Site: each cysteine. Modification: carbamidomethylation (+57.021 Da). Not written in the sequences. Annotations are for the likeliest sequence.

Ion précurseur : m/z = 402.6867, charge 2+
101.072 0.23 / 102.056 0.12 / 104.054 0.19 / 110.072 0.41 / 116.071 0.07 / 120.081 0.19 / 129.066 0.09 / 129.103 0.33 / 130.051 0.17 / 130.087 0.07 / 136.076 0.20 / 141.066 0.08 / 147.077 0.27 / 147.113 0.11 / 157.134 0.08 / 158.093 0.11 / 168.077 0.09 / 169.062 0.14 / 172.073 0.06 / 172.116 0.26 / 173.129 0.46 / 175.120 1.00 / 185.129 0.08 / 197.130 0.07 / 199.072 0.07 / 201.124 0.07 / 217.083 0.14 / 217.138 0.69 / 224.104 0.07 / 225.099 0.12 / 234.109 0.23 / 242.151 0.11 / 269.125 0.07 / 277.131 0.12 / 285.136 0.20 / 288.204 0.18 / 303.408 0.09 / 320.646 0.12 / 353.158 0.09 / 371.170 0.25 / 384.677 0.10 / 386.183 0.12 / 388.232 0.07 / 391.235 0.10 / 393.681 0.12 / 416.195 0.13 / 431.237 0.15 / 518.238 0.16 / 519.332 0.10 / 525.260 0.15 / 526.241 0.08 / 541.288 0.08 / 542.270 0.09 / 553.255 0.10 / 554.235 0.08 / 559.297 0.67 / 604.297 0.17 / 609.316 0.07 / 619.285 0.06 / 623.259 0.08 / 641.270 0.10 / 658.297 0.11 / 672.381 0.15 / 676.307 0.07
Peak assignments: 101.072 is a1, 110.072 is H immonium, 120.081 is F immonium, 129.066 is y1-H2O, 130.051 is y1-NH3, 147.077 is y1, 158.093 is a2, 168.077 is b2-H2O, 169.062 is b2-NH3, 217.083 is y2-NH3, 234.109 is y2, 269.125 is b3-H2O, 277.131 is b5-H2O++, 320.646 is b6-H2O++, 353.158 is y3-H2O, 371.170 is y3, 386.183 is int TFH, 393.681 is precursor-H2O++, 416.195 is b4-H2O, 518.238 is y4, 553.255 is b5-H2O, 554.235 is b5-NH3, 619.285 is y5, 641.270 is b6-NH3, 658.297 is b6, 676.307 is y6
Best match: QGTFHSQ
Est. probability: 99%
Elemental formula: C34H49N11O12; Theoretical neutral mass: 803.3562 Da; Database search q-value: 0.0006; Source protein: Succinate--CoA ligase [ADP/GDP-forming] subunit alpha, mitochondrial (Scsalpha1, Q94522); Cleavage: one end was not made by the enzyme; Order taken from the database: none

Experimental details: The sample was taken from Drosophila melanogaster. Peptides were generated by digestion with trypsin. Fragmentation = HCD.